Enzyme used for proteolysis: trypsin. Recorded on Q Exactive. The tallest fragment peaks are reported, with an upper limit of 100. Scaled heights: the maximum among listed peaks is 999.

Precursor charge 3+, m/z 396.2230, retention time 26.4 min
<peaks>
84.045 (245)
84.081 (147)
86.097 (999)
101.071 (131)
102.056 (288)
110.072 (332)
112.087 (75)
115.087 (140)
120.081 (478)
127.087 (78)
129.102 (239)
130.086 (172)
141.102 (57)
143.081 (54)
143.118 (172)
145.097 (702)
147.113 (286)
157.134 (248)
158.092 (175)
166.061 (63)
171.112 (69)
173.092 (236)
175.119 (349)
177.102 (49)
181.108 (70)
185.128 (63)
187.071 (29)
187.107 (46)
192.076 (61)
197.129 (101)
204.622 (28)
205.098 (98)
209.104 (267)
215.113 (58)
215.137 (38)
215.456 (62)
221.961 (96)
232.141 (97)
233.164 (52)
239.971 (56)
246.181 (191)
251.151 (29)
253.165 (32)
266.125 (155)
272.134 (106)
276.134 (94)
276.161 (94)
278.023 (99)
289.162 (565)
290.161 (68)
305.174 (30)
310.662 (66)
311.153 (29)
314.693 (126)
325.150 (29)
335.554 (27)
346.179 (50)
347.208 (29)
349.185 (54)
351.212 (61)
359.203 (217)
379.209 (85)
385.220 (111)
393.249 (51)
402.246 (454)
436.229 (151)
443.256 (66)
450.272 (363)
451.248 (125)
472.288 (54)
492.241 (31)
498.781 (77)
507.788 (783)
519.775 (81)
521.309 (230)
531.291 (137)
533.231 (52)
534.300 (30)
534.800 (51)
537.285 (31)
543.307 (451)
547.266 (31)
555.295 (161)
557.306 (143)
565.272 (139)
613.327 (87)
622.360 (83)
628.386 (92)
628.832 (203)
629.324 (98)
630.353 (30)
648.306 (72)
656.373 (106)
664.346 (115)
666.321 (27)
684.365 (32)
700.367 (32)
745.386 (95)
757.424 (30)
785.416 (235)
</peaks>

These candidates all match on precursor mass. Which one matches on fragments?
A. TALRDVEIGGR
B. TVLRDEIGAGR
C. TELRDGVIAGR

Option A. Matched b and y fragment ions: 14 for A, 3 for B and 3 for C.

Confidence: high
Peak identities: immonium E-H2O = 84.045; immonium L/I = 86.097; immonium E = 102.056; immonium R-NH3 = 112.087; IG-CO internal = 143.118; a2+ = 145.097; AL-CO internal = 157.134; y1-NH3+ = 158.092; IG internal = 171.112; b2+ = 173.092; y1+ = 175.119; AL internal = 185.128; y2-NH3+ = 215.113; y2+ = 232.141; y3-NH3+ = 272.134; y3+ = 289.162; y4-NH3+ = 385.220; y4+ = 402.246; y8++ = 451.248; y9-H2O++ = 498.781; y9++ = 507.788; y5+ = 531.291; y10-H2O++ = 534.300; y10++ = 543.307; b5+ = 557.306; y6-NH3+ = 613.327; y6+ = 630.353; b6+ = 656.373; y7+ = 745.386; a7+ = 757.424; b7+ = 785.416
Probable second peptide in the scan: AHGLGETAGFVK, charge 3, m/z 396.21; its peaks: y1+ = 147.113; b2+ = 209.104; y2+ = 246.181; b3+ = 266.125; b4+ = 379.209; y3+ = 393.249; b5+ = 436.229; y4+ = 450.272; y5+ = 521.309; b6+ = 565.272; y6+ = 622.360; b7+ = 666.321